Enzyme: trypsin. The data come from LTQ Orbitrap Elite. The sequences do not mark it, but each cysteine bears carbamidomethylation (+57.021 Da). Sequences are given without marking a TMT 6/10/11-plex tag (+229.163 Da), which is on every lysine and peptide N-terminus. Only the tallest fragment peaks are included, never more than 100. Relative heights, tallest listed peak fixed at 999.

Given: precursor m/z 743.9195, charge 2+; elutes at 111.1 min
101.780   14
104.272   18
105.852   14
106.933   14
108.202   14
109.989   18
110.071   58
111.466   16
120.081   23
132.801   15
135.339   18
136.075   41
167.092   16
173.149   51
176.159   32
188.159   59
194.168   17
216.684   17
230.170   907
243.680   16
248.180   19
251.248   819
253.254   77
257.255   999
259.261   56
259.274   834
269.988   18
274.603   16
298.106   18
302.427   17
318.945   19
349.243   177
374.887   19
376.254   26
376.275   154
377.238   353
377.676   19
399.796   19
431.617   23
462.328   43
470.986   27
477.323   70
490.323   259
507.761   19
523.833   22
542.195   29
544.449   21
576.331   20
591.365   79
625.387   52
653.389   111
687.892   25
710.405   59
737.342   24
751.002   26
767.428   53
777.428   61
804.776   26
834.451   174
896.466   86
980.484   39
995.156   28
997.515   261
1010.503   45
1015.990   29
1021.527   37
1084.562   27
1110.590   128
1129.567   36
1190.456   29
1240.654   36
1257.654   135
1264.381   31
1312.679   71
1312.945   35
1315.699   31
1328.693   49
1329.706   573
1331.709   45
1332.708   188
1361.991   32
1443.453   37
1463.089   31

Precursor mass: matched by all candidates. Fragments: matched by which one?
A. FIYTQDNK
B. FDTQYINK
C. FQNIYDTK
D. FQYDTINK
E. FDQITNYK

A. The matched b and y ions number 7 for A, 5 for B, 5 for C, 5 for D and 5 for E.

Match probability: 0.95
What each peak is: imm F at 120.081; imm Y at 136.075; tag ion at 230.170; a1+ at 349.243; y1+ at 376.275; b1+ at 377.238; a2+ at 462.328; b2+ at 490.323; a3+ at 625.387; b3+ at 653.389; y5+ at 834.451; b6-NH3+ at 980.484; b6+ at 997.515; y7+ at 1110.590